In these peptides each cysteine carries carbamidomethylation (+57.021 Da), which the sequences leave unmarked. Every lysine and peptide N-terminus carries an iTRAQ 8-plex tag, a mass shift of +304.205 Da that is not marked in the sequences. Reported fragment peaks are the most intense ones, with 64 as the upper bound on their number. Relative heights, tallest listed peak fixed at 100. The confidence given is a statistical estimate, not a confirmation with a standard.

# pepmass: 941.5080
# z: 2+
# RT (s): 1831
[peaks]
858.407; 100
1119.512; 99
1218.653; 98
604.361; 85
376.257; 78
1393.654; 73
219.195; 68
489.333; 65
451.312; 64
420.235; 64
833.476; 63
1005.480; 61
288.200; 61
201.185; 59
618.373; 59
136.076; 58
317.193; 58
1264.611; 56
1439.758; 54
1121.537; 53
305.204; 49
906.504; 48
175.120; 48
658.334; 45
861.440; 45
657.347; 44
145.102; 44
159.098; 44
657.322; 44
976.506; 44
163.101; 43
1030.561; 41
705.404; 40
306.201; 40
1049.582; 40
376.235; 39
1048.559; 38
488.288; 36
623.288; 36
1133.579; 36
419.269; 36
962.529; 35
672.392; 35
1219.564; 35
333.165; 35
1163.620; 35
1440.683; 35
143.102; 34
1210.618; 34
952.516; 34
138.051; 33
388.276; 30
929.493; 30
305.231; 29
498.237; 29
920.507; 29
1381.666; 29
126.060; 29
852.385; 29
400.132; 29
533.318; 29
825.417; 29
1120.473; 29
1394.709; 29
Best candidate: AIENEDYALAAELR
Confidence: almost certain
Mods: only the fixed ones; Precursor mass error: +12.1 ppm
What each peak is:
y(1) +R: 175.120
y(2) +L: 288.200
y(4) +AE: 488.288
y(6) +LA: 672.392
y(8) +YA: 906.504
y(11) +NED: 1264.611
y(12) +E: 1393.654
b(1) +A: 376.257
b(2) +I: 489.333
b(3) +E: 618.373
b(6) +NED: 976.506
b(10): 1394.709
b(7)-H2O: 1121.537
Y immonium: 136.076
Likely co-fragmented peptide: DLATQQSLGYGYVNFSNPQDAAR/3 at m/z 940.48, with y(3) 317.193, b(3) 604.361, b(4) 705.404, y(8) 858.407, y(9) 1005.480, b(7) 1048.559, y(10) 1119.512

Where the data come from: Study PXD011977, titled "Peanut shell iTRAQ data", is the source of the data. The origin of the sample is Arachis hypogaea. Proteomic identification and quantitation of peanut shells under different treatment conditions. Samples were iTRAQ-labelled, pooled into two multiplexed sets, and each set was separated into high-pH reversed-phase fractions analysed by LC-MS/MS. Sample details: run type: fraction series; material: shell; extract: high-pH reversed-phase peptide fraction; itraq channels: mixed treatment conditions. The peptides result from digestion with trypsin. The mass spectrometer used for acquisition was TripleTOF 5600.